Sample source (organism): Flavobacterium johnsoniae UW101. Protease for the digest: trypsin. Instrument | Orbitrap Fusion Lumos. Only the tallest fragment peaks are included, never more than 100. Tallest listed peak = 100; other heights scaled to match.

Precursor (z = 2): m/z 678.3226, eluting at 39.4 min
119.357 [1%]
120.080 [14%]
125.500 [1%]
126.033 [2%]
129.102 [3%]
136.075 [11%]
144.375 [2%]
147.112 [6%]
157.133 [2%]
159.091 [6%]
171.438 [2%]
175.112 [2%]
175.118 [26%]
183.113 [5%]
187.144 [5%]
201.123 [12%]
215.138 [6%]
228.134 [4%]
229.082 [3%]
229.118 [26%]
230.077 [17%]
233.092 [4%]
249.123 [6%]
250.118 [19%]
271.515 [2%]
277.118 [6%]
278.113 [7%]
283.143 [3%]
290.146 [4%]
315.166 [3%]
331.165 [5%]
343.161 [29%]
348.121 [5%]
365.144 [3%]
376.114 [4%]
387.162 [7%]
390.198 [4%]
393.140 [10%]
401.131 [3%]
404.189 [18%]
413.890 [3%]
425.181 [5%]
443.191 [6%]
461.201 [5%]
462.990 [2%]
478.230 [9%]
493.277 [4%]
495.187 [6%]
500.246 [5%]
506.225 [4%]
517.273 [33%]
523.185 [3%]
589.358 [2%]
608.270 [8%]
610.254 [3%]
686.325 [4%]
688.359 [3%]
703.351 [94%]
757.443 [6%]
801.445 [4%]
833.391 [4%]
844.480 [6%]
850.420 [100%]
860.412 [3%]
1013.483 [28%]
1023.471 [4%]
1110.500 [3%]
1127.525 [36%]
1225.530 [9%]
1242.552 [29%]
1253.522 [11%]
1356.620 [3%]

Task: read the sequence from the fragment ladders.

Precursor (2+) at m/z 678.3226: neutral mass 1354.631 Da.

Starting from water plus a proton (19.018), the y series reads from the C-terminus:
y1 175.118: +156.100 = R
y2 290.146: +115.028 = D
y3 404.189: +114.043 = N
y4 517.273: +113.084 = L/I
y5 703.351: +186.078 = W
y6 850.420: +147.069 = F
y7 1013.483: +163.063 = Y
y8 1127.525: +114.042 = N
y9 1242.552: +115.027 = D
End of the y ladder to MH+: 113.09 = L/I

Beginning at a proton (1.007), read the b ions from the N-terminus:
b2 229.118: +228.111 = a gap (could be D + L/I, or E + V, or M + P, in either order)
b3 343.161: +114.043 = N
b4 506.225: +163.064 = Y

The peptide in the match is IDNYFWLNDR, at 1354.631 Da by calculation. Telling L from I takes more than these masses.

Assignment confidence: very strong, 99%
Matched peaks:
120.08  F immonium
136.08  Y immonium
159.09  W immonium
175.12  y1
201.12  a2
228.13  internal-LN
229.12  b2
230.08  internal-DN
250.12  internal-NY-CO
278.11  internal-NY
290.15  y2
315.17  a3
343.16  b3
387.16  y3-NH3
393.14  internal-DNY
404.19  y3
425.18  internal-NYF
478.23  a4
500.25  y4-NH3
506.23  b4
517.27  y4
686.33  y5-NH3
703.35  y5
833.39  y6-NH3
850.42  y6
1013.48  y7
1110.50  y8-NH3
1127.53  y8
1225.53  y9-NH3
1242.55  y9